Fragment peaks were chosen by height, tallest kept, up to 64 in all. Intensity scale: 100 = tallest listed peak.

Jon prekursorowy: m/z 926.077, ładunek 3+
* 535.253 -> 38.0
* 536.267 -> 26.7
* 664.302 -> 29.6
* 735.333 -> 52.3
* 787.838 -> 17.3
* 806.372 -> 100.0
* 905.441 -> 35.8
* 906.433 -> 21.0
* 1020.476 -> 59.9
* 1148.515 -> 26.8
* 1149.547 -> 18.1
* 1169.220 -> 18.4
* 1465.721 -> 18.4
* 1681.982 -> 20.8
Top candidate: YSSVVFLEVDVDDC(cam)QDVAAEC(cam)EVK 0.90
Modified residues: carbamidomethylation on C14 and carbamidomethylation on C21 | Elemental formula: C118H182N28O45S2 | Measured neutral mass: 2775.209 Da
Explained peaks: y4 535.253; b5 536.267; y5 664.302; y6 735.333; y7 806.372; y8 905.441; y9 1020.476; y10 1148.515

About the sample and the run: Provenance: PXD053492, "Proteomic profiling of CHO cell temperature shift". The sample under study is from Cricetulus griseus. Recorded for this sample: strain: CHO-K1 (monoclonal antibody producing); material: cells; medium: SFM-II; treatment: 37 °C (no shift). Digestion was done with trypsin. Instrument: Orbitrap Eclipse; fragmentation: HCD.